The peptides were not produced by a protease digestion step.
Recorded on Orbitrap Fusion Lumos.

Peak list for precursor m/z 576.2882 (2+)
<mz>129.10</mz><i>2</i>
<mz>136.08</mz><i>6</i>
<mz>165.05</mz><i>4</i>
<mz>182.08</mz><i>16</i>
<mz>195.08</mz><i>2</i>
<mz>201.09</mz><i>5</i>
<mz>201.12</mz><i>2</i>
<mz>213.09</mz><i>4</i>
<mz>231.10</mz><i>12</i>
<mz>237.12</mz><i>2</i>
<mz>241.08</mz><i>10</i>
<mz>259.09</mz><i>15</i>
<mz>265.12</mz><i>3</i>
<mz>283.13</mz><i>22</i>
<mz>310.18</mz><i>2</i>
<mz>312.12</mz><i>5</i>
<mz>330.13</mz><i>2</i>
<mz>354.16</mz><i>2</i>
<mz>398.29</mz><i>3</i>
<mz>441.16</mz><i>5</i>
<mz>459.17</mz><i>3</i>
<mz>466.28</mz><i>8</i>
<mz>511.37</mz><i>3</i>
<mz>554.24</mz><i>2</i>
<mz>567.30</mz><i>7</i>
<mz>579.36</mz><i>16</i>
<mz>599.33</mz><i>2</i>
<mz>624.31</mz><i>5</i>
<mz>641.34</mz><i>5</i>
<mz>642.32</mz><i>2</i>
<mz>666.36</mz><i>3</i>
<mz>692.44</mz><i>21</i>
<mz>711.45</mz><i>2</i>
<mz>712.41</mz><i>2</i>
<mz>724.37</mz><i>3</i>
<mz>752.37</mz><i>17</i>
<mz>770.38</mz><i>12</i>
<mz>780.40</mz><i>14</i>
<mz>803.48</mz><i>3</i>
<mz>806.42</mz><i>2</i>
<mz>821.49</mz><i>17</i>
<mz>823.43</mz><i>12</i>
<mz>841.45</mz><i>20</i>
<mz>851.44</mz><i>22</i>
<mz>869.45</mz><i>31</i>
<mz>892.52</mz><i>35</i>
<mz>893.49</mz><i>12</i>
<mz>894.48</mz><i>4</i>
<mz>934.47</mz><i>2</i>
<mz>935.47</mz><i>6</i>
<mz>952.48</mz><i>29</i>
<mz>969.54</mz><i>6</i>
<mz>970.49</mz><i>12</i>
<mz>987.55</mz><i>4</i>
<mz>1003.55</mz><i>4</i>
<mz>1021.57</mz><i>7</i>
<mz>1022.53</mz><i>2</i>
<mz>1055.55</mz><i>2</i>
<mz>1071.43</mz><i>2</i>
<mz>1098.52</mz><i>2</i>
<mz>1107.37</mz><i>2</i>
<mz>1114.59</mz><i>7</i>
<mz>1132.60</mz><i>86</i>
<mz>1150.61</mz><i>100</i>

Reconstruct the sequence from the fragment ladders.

Precursor record: m/z 576.2882 | charge 2+ | neutral mass 1150.562 Da.

y series, reading in from the C-terminus, initial value water plus a proton (19.018):
y1 182.08: +163.06 = Y
y2 283.13: +101.05 = T
y? 666.36: +383.23 = a gap (residues unknown)
y? 780.40: +114.04 = N
y? 893.49: +113.09 = L/I
y? 1022.53: +129.04 = E
Delta (MH+ - last y): 129.04 = E

The b ladder begins at 1.007 (a proton) and is read from the N-terminus:
b2 259.09: +258.08 = tentatively E + E
b? 642.32: +383.23 = a gap (residues unknown)
b? 770.38: +128.06 = Q
b? 869.45: +99.07 = V
b? 970.49: +101.04 = T
(MH+ - H2O) less the final b ion: 163.07 = Y

b 642.32 plus y 666.36 differs from the neutral mass plus two protons by 156.10 = R

For the matched peptide, EEINRQVTY, the calculated mass is 1150.562 Da. Telling L from I takes more than these masses.

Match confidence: 99%
Fragment matches: 182.08 (y1), 283.13 (y2), 666.36 (y5), 780.40 (y6), 893.49 (y7), 1022.53 (y8), 259.09 (b2), 642.32 (b5), 770.38 (b6), 869.45 (b7), 970.49 (b8), 265.12 (y2-H2O), 241.08 (b2-H2O), 354.16 (b3-H2O), 624.31 (b5-H2O), 752.37 (b6-H2O), 851.44 (b7-H2O), 952.48 (b8-H2O), 231.10 (a2), 841.45 (a7), 136.08 (imm. Y)
Probable co-eluting peptide: EEAEIIRKY, 2+, precursor 575.81. Ions: 310.18 (y2), 330.13 (b3), 459.17 (b4), 466.28 (y3), 579.36 (y4), 692.44 (y5), 821.49 (y6), 892.52 (y7), 969.54 (b8), 1021.57 (y8)